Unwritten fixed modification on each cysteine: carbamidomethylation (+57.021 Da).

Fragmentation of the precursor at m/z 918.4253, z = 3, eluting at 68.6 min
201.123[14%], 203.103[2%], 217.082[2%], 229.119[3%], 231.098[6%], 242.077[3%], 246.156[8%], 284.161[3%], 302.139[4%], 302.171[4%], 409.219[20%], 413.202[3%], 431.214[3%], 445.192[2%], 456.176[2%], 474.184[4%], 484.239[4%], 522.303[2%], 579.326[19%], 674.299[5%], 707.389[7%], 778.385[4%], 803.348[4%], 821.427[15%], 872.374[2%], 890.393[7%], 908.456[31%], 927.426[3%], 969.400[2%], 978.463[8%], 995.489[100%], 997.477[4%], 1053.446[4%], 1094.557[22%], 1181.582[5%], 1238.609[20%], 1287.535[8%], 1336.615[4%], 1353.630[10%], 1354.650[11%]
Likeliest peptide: TVTEAGDFSYTDLDGSVSSNQGLYAR
Estimated confidence: 99%
Other candidates: n/a
Molecular formula: C117H177N31O46; Monoisotopic mass: 2752.2464 Da; Precursor error: +2.8 ppm; Backbone bonds with an ion: 17 of 25; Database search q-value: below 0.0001; Source protein: Phosphoglucomutase (SMACR_04221, A0A8S8ZTC5); Location: 460-485; Protein's organism: Sordaria macrospora; Precursor neutral mass: 2752.254 Da; Residues whose order the peaks leave open: T1-V2, A5-D7, F8-D12, A25-R26
Fragment ions:
201.12  b2
203.10  internal-TE-CO
217.08  internal-TD
229.12  internal-DL
231.10  internal-TE
246.16  y2
284.16  b3-H2O
302.17  b3
409.22  y3
413.20  b4-H2O
431.21  b4
445.19  internal-TDLD
484.24  b5-H2O
522.30  y4
579.33  y5
674.30  b7
707.39  y6
821.43  y7
890.39  b9-H2O
908.46  y8
978.46  y9-NH3
995.49  y9
1053.45  b10-H2O
1094.56  y10
1181.58  y11
1238.61  y12
1287.54  b12
1336.62  y13-NH3
1353.63  y13

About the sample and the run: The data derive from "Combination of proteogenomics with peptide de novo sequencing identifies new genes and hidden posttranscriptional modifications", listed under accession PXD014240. The specimen is from Sordaria macrospora. Recorded for this sample: strain: R19027 (wild type); genotype: wild type; genome: PRJNA391581; material: mycelium; time: 7 days; medium: BMM liquid medium; method: trypsin digestion, pH 8. Proteins were cut into peptides with trypsin.